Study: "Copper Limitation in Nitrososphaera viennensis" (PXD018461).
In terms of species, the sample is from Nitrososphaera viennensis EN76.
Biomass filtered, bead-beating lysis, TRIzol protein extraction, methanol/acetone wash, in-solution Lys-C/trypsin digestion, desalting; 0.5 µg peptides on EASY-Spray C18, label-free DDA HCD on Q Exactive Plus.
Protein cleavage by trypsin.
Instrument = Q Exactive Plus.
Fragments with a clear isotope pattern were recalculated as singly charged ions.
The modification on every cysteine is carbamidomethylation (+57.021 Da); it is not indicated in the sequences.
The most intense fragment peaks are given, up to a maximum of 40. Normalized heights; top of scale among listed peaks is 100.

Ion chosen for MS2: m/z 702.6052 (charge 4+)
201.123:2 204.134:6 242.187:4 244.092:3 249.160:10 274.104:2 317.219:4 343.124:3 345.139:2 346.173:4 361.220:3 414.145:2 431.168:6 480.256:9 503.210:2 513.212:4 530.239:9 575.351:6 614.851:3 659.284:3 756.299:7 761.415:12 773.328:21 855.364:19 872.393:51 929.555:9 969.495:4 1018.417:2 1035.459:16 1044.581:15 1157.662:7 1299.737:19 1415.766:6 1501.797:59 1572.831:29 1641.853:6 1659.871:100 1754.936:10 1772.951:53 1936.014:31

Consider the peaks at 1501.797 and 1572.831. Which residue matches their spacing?
Between the peaks lies a gap of 71.034, matching alanine (A), for which the residue mass is 71.037.

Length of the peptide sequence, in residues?
It contains 27 residues.

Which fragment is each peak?
204.134 (y2 +GK); 317.219 (y3 +L); 929.555 (y8); 1044.581 (y9 +D); 1157.662 (y10 +I); 614.851 (y11^2 +A); 1299.737 (y12 +A); 1501.797 (y14 +SD); 1572.831 (y15 +A); 1659.871 (y16 +S); 1772.951 (y17 +L); 1936.014 (y18 +Y); 431.168 (b5); 530.239 (b6 +V); 659.284 (b7 +E); 773.328 (b8 +N); 872.393 (b9 +V); 1035.459 (b10 +Y); 1641.853 (y16-18); 1754.936 (y17-18); 414.145 (b5-17); 513.212 (b6-17); 756.299 (b8-17); 855.364 (b9-17); 201.123 (internal LS); 244.092 (internal EN); 274.104 (internal ASD); 345.139 (internal ASDA)

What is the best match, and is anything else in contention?
MGGANVENVYLSASDAAIDQARKELGK
Confidence in the match: 0.99

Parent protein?
DUF541 domain-containing protein (NVIE_006880, A0A060HH59), residues 311 to 337.